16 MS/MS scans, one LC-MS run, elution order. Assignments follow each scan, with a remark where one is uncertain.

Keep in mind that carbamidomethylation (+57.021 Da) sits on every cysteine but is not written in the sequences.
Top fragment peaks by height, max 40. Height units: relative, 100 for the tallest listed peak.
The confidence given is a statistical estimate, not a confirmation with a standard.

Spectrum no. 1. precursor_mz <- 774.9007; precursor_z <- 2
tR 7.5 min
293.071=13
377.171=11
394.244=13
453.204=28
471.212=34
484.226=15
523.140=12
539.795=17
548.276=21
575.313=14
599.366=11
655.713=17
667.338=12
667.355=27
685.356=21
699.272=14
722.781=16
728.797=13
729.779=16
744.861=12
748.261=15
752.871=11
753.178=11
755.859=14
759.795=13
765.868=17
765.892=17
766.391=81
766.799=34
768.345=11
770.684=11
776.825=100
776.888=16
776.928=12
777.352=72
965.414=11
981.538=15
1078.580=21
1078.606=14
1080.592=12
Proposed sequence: QSPSAPPAKPPSTQR - fairly confident
Backbone bonds with an ion: 5 of 14
Measured neutral mass: 1547.787 Da
Peaks accounted for: 685.356 is y6, 981.538 is y9 +PAK, 1078.580 is y10 +P, 539.795 is y10^2, 575.313 is y11^2 +A, 667.355 is y13^2 +PS, 471.212 is b5, 667.338 is y6-H2O, 453.204 is b5-H2O, 765.892 is precursor-H2O^2, 766.391 is precursor-NH3^2

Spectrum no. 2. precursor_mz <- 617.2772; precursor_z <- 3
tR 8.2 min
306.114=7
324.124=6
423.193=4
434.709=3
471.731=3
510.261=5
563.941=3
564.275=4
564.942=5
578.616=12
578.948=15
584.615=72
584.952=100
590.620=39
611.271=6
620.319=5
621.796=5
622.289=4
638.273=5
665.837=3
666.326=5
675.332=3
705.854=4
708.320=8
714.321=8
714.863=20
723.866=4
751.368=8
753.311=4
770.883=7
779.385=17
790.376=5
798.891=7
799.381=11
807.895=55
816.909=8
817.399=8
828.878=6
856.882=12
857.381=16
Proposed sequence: HGEVGSALHRES[Phospho]FTSR - leaning
Measured neutral mass: 1848.810 Da
Peaks accounted for: 510.261 is y4, 714.321 is y12^2, 856.882 is y15^2 +GEV, 324.124 is b3 +HGE, 423.193 is b4 +V, 638.273 is b7 +GSA, 751.368 is b8 +L, 708.320 is y6-H3PO4, 714.863 is y13-H3PO4^2, 779.385 is y14-H3PO4^2, 807.895 is y15-H3PO4^2, 306.114 is b3-H2O, 621.796 is b12-H3PO4^2, 584.615 is precursor-H3PO4^3, 611.271 is precursor-H2O^3, 584.952 is precursor-H3PO4^3 isotope, 857.381 is y15^2 isotope

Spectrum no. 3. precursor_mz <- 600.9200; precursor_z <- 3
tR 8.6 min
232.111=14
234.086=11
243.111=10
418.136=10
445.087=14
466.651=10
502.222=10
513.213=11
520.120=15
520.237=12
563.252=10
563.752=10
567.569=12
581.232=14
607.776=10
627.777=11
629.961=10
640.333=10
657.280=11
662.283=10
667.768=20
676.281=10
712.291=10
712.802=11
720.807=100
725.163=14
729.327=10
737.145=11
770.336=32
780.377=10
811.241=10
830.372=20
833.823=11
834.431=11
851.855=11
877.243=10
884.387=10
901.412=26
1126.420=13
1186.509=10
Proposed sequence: TCVADESHAGCEKSLH - fairly confident
Backbone bonds with an ion: 6 of 15
Measured neutral mass: 1799.738 Da
Peaks accounted for: 830.372 is y7, 901.412 is y8 +A, 563.252 is y10^2 +SH, 627.777 is y11^2 +E, 720.807 is y13^2 +AD, 770.336 is y14^2 +V, 884.387 is y8-NH3, 676.281 is y12-H2O^2, 712.291 is y13-NH3^2, 234.086 is a2, 418.136 is int(AGCE), 563.752 is y10^2 isotope

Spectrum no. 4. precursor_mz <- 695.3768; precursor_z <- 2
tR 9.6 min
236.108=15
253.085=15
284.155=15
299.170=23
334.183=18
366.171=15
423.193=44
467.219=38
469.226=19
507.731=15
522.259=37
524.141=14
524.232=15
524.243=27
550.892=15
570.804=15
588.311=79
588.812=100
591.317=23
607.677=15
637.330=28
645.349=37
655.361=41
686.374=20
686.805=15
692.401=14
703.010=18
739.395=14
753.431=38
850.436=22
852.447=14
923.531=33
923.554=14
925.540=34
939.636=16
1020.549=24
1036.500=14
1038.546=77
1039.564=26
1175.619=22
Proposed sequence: TIHDGIVHTIQR - leaning
Measured neutral mass: 1388.739 Da
Peaks accounted for: 753.431 is y6, 923.531 is y8 +GI, 1038.546 is y9 +D, 1175.619 is y10 +H, 588.311 is y10^2, 467.219 is b4, 524.243 is b5 +G, 637.330 is b6 +I, 1020.549 is y9-H2O, 334.183 is b3-H2O, 686.374 is precursor-H2O^2, 423.193 is int(IHDG), 588.812 is y10^2 isotope

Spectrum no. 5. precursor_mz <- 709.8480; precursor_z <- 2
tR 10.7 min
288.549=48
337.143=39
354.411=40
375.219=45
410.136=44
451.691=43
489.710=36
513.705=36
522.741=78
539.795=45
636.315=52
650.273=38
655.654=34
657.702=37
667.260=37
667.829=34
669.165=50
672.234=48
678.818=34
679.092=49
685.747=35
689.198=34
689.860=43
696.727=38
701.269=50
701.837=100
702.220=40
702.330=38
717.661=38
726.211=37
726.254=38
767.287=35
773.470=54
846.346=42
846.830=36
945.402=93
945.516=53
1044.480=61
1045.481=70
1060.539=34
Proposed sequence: KN[Deamidated]DDGDTVVVVEK - fairly confident
Backbone bonds with an ion: 6 of 12
Measured neutral mass: 1417.681 Da
Peaks accounted for: 375.219 is y3 +VEK, 773.470 is y7, 945.516 is y9 +GD, 1060.539 is y10 +D, 846.346 is b8, 945.402 is b9 +V, 1044.480 is b10 +V, 522.741 is b10^2, 1045.481 is b10 isotope

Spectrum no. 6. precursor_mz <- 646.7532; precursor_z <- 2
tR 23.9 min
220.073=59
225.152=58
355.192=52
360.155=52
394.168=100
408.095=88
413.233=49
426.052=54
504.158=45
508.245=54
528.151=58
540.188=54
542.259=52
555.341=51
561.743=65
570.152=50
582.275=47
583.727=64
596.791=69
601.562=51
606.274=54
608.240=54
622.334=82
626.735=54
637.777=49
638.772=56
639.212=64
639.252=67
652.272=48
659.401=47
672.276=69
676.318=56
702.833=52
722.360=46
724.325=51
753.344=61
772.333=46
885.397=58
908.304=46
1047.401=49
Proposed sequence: no confident match
Measured neutral mass: 1291.492 Da

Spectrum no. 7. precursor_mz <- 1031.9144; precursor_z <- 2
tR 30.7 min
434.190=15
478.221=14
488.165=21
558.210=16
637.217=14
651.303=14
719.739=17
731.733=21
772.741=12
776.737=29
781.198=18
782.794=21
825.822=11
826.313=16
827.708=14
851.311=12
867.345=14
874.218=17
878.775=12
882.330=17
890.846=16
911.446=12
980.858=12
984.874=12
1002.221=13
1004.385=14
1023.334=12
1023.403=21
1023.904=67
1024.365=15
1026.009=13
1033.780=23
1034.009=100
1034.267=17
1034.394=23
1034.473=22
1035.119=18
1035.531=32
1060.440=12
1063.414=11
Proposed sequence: GQVQSYMEHHCNNSTDR - tentative
Measured neutral mass: 2061.814 Da
Peaks accounted for: 478.221 is y4, 825.822 is y13^2, 1060.440 is b9, 1023.403 is precursor-NH3^2

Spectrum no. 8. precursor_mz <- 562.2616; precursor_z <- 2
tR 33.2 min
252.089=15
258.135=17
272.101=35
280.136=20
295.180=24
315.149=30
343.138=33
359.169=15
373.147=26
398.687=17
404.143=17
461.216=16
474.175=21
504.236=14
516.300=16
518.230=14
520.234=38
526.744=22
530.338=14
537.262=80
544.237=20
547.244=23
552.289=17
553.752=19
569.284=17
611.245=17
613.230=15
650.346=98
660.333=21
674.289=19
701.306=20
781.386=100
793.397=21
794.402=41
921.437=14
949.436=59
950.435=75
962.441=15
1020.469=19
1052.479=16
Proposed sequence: AMS[Dehydrated]AMINFEK - leaning
Measured neutral mass: 1122.509 Da
Peaks accounted for: 537.262 is y4, 650.346 is y5 +I, 781.386 is y6 +M, 921.437 is y8 +S[Dehydrated]A, 461.216 is y8^2, 1052.479 is y9 +M, 526.744 is y9^2, 272.101 is b3 +AMS[Dehydrated], 343.138 is b4 +A, 474.175 is b5 +M, 701.306 is b7 +IN, 520.234 is y4-NH3, 518.230 is y9-NH3^2, 553.752 is precursor-NH3^2, 359.169 is int(MIN), 504.236 is int(INFE)

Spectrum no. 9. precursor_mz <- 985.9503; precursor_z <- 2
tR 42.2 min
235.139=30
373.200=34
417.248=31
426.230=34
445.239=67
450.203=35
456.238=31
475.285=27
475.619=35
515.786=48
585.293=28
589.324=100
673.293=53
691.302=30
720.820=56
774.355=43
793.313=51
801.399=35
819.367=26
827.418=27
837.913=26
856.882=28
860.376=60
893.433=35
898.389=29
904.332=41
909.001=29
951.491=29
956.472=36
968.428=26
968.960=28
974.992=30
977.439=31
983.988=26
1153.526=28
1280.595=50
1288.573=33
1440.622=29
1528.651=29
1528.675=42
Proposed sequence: GTTLASCQDSDFVNSQIK - leaning
Measured neutral mass: 1969.886 Da
Peaks accounted for: 475.285 is y4, 589.324 is y5 +N, 1280.595 is y11, 1440.622 is y12 +C, 720.820 is y12^2, 373.200 is b4, 691.302 is b7 +ASC, 819.367 is b8 +Q, 898.389 is y16-NH3^2, 426.230 is b5-H2O, 673.293 is b7-H2O, 977.439 is precursor-NH3^2

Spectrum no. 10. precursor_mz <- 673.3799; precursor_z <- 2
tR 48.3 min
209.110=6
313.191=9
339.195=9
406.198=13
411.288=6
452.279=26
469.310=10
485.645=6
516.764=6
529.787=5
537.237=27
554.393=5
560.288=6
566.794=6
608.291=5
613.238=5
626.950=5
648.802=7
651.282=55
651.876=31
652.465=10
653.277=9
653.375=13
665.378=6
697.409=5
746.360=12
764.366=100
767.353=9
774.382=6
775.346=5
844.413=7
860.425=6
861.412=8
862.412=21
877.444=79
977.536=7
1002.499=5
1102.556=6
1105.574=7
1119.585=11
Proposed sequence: LLAK[Carbamyl]ILNMSSGR - fairly confident
Backbone bonds with an ion: 6 of 11
Measured neutral mass: 1344.745 Da
Peaks accounted for: 406.198 is y4, 537.237 is y5 +M, 651.282 is y6 +N, 764.366 is y7 +L, 877.444 is y8 +I, 1119.585 is y10 +AK[Carbamyl], 560.288 is y10^2, 469.310 is b4, 746.360 is y7-H2O, 860.425 is y8-NH3, 1102.556 is y10-NH3, 452.279 is b4-NH3

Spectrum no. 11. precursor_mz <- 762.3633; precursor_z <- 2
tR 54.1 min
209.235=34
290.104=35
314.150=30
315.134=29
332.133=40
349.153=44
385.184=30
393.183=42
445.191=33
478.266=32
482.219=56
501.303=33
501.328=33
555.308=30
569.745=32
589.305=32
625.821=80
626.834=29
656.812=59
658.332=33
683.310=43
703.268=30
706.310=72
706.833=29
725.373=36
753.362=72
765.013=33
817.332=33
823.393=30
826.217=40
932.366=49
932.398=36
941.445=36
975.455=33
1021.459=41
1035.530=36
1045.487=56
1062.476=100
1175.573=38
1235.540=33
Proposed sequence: PNHLMETLYSYR - leaning
Measured neutral mass: 1522.712 Da
Peaks accounted for: 1062.476 is y8, 1175.573 is y9 +L, 656.812 is y10^2 +H, 823.393 is b7, 332.133 is b3-NH3, 753.362 is precursor-H2O^2

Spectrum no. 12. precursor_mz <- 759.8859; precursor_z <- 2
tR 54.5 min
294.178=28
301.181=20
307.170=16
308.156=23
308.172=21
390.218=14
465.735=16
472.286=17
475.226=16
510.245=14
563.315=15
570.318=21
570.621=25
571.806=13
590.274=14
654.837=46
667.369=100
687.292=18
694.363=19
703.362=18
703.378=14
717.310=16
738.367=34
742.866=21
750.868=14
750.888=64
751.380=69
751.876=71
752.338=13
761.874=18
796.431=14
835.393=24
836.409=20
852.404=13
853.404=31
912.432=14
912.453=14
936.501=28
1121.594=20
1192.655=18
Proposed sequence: unknown
Measured neutral mass: 1517.757 Da

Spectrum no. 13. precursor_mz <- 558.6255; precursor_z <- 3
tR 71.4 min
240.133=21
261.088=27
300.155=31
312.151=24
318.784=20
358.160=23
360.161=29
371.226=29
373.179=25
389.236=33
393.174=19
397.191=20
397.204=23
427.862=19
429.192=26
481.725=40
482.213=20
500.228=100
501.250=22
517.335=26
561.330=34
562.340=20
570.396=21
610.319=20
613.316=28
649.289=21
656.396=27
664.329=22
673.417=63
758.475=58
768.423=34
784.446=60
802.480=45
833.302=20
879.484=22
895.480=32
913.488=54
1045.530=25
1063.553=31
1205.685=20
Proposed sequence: AEVEAIMEQLK[Carbamyl]ELK - tentative
Measured neutral mass: 1672.855 Da
Peaks accounted for: 389.236 is y3 +ELK, 673.417 is y5 +LK[Carbamyl], 300.155 is b3 +AEV, 429.192 is b4 +E, 500.228 is b5 +A, 613.316 is b6 +I, 371.226 is y3-H2O, 656.396 is y5-NH3, 784.446 is y6-NH3, 913.488 is y7-NH3, 482.213 is b5-H2O, 358.160 is int(EVE)

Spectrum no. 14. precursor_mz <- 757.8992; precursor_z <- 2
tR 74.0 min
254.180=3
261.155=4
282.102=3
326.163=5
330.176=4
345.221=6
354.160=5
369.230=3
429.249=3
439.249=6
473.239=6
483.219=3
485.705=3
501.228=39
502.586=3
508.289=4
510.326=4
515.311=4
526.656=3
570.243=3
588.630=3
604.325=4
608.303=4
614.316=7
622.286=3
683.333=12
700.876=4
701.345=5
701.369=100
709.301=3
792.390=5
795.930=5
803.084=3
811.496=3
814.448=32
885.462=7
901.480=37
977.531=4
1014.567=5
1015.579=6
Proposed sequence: [Glu->pyro-Glu]-EELFLSIPCVLGR - doubtful; alternatively [Glu->pyro-Glu]-EEIFLSIPCVLGR - doubtful
Measured neutral mass: 1513.784 Da
Peaks accounted for, taking the likeliest candidate: 345.221 is y3 +LGR, 604.325 is y5 +CV, 701.369 is y6 +P, 814.448 is y7 +I, 901.480 is y8 +S, 1014.567 is y9 +L, 354.160 is b3 +[Glu->pyro-Glu]-EEL, 501.228 is b4 +F, 614.316 is b5 +L, 701.345 is b6 +S, 483.219 is b4-H2O, 683.333 is b6-H2O, 326.163 is a3, 473.239 is a4, 261.155 is int(LF), 1015.579 is y9 isotope

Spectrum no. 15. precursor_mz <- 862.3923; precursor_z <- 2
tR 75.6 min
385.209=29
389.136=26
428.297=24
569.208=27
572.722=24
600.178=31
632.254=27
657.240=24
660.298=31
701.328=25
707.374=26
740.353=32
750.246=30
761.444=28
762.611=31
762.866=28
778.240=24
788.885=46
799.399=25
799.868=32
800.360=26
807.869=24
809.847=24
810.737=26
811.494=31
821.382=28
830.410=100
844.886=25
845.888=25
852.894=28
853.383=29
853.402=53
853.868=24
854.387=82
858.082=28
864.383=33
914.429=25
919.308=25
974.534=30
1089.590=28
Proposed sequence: M[Oxidation]PCTEDYLSLILN[Ammonia-loss]R - doubtful
Measured neutral mass: 1722.770 Da
Peaks accounted for: 811.494 is y7, 1089.590 is y9 +DY, 740.353 is y12^2 +CTE, 788.885 is y13^2 +P, 750.246 is b6, 853.402 is precursor-H2O^2

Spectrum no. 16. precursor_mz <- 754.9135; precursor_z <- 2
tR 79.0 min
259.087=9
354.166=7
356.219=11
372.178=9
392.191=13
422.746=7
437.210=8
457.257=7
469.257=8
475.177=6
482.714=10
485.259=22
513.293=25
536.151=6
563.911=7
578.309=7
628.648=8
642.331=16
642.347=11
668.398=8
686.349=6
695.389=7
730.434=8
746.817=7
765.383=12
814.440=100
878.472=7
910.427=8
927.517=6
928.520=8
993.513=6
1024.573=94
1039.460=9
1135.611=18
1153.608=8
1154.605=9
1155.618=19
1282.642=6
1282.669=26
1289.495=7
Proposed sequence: LLEEPLPFFYLK - fairly confident
Backbone bonds with an ion: 5 of 11
Measured neutral mass: 1507.812 Da
Peaks accounted for: 814.440 is y6, 927.517 is y7 +L, 1024.573 is y8 +P, 1153.608 is y9 +E, 1282.669 is y10 +E, 356.219 is b3 +LLE, 485.259 is b4 +E, 695.389 is b6 +PL, 1135.611 is y9-H2O, 457.257 is a4, 259.087 is int(EE), 392.191 is int(PFF), 765.383 is int(PLPFFY), 1154.605 is y9 isotope

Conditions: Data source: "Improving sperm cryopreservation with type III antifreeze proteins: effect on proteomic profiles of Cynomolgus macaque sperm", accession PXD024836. The protease used was trypsin. The measurements were made on timsTOF Pro.